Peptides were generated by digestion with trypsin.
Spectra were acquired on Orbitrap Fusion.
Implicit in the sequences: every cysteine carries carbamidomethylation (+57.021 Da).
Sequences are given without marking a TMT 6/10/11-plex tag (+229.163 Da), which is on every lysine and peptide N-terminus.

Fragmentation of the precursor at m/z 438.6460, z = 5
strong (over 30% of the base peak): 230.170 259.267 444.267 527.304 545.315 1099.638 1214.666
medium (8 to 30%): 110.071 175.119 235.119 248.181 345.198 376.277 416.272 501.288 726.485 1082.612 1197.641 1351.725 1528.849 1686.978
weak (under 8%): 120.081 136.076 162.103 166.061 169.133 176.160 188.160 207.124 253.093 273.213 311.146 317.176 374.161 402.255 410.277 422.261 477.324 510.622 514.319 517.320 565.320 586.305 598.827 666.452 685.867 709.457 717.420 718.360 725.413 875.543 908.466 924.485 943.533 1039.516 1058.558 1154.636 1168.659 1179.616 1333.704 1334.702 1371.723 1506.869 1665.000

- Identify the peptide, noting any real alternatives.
  DVTPVPHN(+0.98)GCRPPKR (confidence 98%)

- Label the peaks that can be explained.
  110.071 (immonium H), 175.119 (y1), 207.124 (PH-CO internal), 230.170 (whole tag), 235.119 (PH internal), 253.093 (HN(+0.98) internal), 345.198 (b1), 374.161 (GCR internal), 416.272 (a2), 444.267 (b2), 517.320 (a3), 527.304 (b3-H2O), 545.315 (b3), 709.457 (y4-NH3), 726.485 (y4), 1082.612 (y7-NH3), 1099.638 (y7), 1197.641 (y8-NH3), 1214.666 (y8), 1334.702 (y9-NH3), 1351.725 (y9)

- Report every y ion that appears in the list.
  y1, y4, y7, y8 and y9.